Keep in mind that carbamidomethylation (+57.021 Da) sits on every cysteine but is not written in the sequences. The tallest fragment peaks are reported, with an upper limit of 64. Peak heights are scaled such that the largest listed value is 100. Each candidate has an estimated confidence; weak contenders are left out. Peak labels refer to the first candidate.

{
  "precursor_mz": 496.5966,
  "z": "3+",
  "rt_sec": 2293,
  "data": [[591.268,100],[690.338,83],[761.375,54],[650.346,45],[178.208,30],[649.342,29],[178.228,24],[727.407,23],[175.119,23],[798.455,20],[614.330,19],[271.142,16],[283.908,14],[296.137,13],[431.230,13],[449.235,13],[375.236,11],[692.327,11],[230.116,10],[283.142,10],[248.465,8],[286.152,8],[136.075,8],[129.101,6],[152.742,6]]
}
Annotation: 175.119 = y1; 431.230 = y3; 591.268 = y4; 296.137 = y4++; 690.338 = y5; 761.375 = y6; 614.330 = b5; 727.407 = b6; 798.455 = b7; 286.152 = y2-NH3; 230.116 = int(TQ)
Candidate sequences:
- AAK[+114.0429]TQLAVCQQR | high, 99%
Mass error: +0.4 ppm
Share of listed intensity explained: 61%
Backbone bonds with an ion: 6 of 11
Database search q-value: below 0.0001
Source protein: Peptidyl-prolyl cis-trans isomerase FKBP4 (FKBP4, Q02790)
Protein positions: 388-399
Species: Homo sapiens
Measured neutral mass: 1486.768 Da
Order taken from the database: A1-Q5

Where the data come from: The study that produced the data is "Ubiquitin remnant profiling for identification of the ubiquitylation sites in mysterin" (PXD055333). The sample was prepared from Homo sapiens. Recorded for this sample: strain: HEK293T; material: cells; genotype: mysterin RING finger and RZ finger mutant (H4014N/H4509A) overexpression; extract: K-ε-GG ubiquitin remnant peptide enrichment. The enzyme used for digestion was trypsin. Instrument used: Orbitrap Fusion Lumos. Fragmentation used: HCD.